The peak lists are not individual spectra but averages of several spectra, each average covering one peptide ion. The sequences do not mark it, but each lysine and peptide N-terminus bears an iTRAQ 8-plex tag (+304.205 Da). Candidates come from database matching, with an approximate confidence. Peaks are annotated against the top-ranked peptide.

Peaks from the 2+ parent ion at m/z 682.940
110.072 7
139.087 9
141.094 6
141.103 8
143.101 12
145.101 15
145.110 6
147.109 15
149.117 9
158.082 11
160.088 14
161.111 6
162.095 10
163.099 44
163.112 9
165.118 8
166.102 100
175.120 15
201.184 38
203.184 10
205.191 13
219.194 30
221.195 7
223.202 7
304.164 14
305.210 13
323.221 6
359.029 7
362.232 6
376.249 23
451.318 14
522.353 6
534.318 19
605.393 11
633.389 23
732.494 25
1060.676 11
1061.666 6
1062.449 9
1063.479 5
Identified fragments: 305.210 intact tag | 376.249 b1 | 451.318 y1 | 522.353 y2 | 534.318 b3 | 605.393 a4 | 633.389 b4 | 732.494 y4
Peptide candidates:
  ATGVPLAK	high
Matched intensity: 22% | Bond coverage: 5 of 7 | Source protein: Carbamoyl phosphate synthase large chain (carB, P00968) | Position in protein: 856-863 | Protein's organism: Escherichia coli

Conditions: Species sampled: Escherichia coli. Which fragmentation method? HCD.